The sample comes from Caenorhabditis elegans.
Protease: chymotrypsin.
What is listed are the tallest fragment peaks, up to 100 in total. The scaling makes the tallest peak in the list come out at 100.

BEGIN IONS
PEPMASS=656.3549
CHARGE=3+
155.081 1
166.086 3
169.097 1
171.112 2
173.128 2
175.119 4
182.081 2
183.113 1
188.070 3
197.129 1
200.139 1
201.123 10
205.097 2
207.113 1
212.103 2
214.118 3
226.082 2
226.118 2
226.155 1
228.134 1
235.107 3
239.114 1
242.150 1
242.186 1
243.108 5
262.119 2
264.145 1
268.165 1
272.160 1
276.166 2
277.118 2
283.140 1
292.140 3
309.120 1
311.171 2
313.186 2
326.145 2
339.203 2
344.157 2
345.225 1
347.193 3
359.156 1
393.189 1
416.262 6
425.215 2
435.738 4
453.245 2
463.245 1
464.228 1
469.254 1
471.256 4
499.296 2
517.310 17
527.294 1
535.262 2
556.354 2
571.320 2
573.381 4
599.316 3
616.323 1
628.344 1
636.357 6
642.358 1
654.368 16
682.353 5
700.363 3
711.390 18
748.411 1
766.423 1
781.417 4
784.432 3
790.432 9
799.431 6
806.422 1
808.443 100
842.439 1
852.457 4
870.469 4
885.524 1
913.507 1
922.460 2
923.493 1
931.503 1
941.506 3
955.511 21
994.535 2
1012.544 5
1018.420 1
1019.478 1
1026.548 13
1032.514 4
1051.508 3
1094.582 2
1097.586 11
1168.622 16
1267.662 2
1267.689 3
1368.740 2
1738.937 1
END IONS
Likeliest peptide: DLKNQTVAAAFPGHTAAVR
Reliability: 0.99
Modified residues: none
Formula: C86H139N27O26
Precursor error: +2.2 ppm
Bonds covered: 15 of 18
Protein's organism: Caenorhabditis elegans
Measured neutral mass: 1966.043 Da
Peptide ends: one end was not made by the enzyme
Explained peaks: int(PG) 155.081, int(VA) 171.112, y_1 175.119, a_2 201.123, int(AAA) 214.118, int(HT) 239.114, int(VAA) 242.150, int(LK) 242.186, int(NQ) 243.108, int(TVA) 272.160, int(PGH) 292.140, int(VAAA) 313.186, int(NQT-H2O) 326.145, b_3-H2O 339.203, int(NQT) 344.157, y_3 345.225, y_7-H2O++ 347.193, int(PGHT) 393.189, y_4 416.262, b_8++ 435.738, b_4-H2O 453.245, int(PGHTA) 464.228, y_9-H2O++ 469.254, b_4 471.256, y_5-H2O 499.296, y_5 517.310, int(PGHTAA) 535.262, a_5 571.320, b_5 599.316, y_6-H2O 636.357, y_6 654.368, b_6-H2O 682.353, b_6 700.363, y_7 711.390, b_7-H2O 781.417, y_8-H2O 790.432, b_7 799.431, y_8 808.443, b_8-H2O 852.457, b_8 870.469, a_9 913.507, b_9-H2O 923.493, b_9 941.506, y_9 955.511, b_10-H2O 994.535, b_10 1012.544, y_10 1026.548, y_11 1097.586, y_12 1168.622, y_13 1267.689, y_14 1368.740, y_17 1738.937